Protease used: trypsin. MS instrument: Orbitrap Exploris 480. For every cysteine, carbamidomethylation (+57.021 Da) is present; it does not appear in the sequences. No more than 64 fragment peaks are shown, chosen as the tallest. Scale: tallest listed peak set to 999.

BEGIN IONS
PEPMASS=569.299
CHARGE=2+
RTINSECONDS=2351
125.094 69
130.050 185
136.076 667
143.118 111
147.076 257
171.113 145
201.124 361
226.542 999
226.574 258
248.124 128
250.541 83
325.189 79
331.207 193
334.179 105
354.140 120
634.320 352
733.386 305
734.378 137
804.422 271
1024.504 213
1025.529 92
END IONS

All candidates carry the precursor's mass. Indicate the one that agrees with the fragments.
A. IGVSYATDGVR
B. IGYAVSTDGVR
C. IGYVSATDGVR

Selected: B, IGYAVSTDGVR. The counts of b and y ions that match are 3 for A, 7 for B and 5 for C.

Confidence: near certain
Interpreted peaks:
immonium Y	136.076
y6	634.320
y7	733.386
y8	804.422
y10	1024.504
y3	331.207
b2	171.113
a2	143.118
b3	334.179